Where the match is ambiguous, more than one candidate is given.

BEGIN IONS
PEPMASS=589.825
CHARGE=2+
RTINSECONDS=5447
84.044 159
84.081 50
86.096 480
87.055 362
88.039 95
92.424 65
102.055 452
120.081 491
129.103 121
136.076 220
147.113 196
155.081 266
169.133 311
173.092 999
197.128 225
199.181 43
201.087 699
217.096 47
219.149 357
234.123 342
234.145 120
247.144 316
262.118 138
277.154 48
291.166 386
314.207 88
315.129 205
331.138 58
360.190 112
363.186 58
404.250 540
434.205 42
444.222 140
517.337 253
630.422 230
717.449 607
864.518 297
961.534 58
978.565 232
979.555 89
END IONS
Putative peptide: AENFSLILGSK
Chance of being right: 99%
Calculated monoisotopic mass: 1177.6343 Da
Share of listed intensity explained: 75%
Bonds covered: 9 of 10
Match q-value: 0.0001
Protein: Trigger factor (tig, Q9ZL49)
Residues: 186-196
Protein's organism: Helicobacter pylori
Observed mass: 1177.635 Da
Residues whose order the peaks leave open: A1-E2
Peak labels: {"immonium E-H2O": 84.044, "immonium K-NH3": 84.081, "immonium L/I": 86.096, "immonium N": 87.055, "immonium E": 102.055, "immonium F": 120.081, "y1-H2O+": 129.103, "y1+": 147.113, "a2+": 173.092, "b2+": 201.087, "int NF-CO": 234.123, "y2+": 234.145, "int NF": 262.118, "y3+": 291.166, "int SLI": 314.207, "b3+": 315.129, "y4+": 404.250, "y5+": 517.337, "y6+": 630.422, "y7+": 717.449, "y8+": 864.518, "y9-NH3+": 961.534, "y9+": 978.565}

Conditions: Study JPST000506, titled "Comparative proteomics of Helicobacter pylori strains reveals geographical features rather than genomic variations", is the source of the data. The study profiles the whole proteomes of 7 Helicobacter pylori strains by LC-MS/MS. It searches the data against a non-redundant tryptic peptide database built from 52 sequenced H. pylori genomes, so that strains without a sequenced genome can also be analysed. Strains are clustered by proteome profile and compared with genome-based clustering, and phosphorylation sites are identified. Conditions of this sample: organism: Helicobacter pylori. Peptides were produced with trypsin as the protease.